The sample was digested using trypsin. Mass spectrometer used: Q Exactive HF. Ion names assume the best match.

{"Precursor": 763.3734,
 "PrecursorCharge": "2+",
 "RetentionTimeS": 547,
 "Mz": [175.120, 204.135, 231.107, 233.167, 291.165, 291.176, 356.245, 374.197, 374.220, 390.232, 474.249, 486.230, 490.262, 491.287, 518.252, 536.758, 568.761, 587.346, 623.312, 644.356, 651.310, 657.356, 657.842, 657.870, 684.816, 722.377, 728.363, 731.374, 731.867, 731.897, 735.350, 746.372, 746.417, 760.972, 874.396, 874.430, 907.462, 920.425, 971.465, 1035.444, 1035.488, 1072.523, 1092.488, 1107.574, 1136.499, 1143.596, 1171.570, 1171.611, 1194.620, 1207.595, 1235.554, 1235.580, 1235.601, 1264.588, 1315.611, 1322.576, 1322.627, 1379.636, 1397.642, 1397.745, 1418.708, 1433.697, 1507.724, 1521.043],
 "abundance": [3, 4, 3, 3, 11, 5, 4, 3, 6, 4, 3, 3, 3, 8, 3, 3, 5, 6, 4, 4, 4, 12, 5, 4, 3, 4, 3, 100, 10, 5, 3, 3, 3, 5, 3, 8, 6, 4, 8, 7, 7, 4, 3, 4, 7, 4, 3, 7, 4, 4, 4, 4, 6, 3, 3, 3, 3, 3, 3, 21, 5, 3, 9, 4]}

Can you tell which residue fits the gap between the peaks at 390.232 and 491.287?
A difference of 101.055 is observed; it matches threonine (T), residue mass 101.048.

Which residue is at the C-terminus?
K, lysine.

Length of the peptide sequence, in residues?
Residues: 14.

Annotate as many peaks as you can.
204.135 (y2) | 291.165 (y3) | 390.232 (y4) | 491.287 (y5) | 735.350 (y7) | 474.249 (b4) | 644.356 (b6) | 920.425 (b8) | 1035.444 (b9) | 1136.499 (b10) | 568.761 (b10++) | 1235.580 (b11) | 1322.627 (b12) | 1379.636 (b13) | 971.465 (b9-CH4SO) | 731.374 (p-CH4SO++)

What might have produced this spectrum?
RGM[Oxidation]ILGM[Oxidation]EDTVSGK
Estimated probability: 99%
Close rivals: none

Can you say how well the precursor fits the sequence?
Error +3.0 ppm vs. calculated m/z 763.3711.